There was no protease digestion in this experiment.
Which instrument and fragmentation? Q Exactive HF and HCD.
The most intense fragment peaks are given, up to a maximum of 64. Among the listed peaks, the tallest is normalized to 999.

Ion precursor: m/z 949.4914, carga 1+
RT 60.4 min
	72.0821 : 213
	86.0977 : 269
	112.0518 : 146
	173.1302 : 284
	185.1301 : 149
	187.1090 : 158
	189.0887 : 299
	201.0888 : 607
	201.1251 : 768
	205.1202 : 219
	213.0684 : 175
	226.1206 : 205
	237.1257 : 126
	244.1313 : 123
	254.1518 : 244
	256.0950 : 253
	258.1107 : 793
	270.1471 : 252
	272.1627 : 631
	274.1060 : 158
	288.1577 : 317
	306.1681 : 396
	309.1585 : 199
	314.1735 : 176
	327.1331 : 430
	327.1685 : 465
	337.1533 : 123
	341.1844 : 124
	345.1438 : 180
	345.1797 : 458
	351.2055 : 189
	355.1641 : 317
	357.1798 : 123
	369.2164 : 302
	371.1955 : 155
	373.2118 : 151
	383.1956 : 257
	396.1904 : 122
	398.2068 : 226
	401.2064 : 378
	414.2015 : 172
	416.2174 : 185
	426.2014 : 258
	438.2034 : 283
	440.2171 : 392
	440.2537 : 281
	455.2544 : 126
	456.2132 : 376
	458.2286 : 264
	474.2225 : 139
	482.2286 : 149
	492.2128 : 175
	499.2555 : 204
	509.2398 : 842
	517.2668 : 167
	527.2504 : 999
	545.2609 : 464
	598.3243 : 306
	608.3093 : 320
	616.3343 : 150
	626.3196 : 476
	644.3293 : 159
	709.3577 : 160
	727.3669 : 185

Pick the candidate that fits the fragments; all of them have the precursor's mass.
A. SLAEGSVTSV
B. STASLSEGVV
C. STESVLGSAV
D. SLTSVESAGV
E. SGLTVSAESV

A, namely SLAEGSVTSV. Per candidate, the matched b and y ions number 8 for A, 1 for B, 1 for C, 1 for D and 3 for E.

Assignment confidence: 0.99
What each peak is:
| m/z | ion |
|---|---|
| 527.2504 | b6-H2O |
| 258.1107 | int. AEG |
| 201.1251 | b2 |
| 272.1627 | b3 |
| 626.3196 | b7-H2O |
| 545.2609 | b6 |
| 345.1797 | int. GSVT |
| 306.1681 | y3 |
| 440.2171 | b5-H2O |
| 401.2064 | b4 |
| 288.1577 | y3-H2O |
| 173.1302 | a2 |
| 86.0977 | imm(L/I) |
| 458.2286 | b5 |
| 256.0950 | int. EGS-H2O |
| 205.1202 | y2 |
| 72.0821 | imm(V) |
| 226.1206 | int. GSV-H2O |
| 727.3669 | b8-H2O |
| 345.1438 | int. AEGS |
| 314.1735 | int. LAE |
| 517.2668 | a6 |
| 644.3293 | b7 |
| 187.1090 | y2-H2O |
| 274.1060 | int. EGS |
| 371.1955 | int. LAEG |
| 373.2118 | a4 |
| 616.3343 | a7 |
| 244.1313 | int. GSV |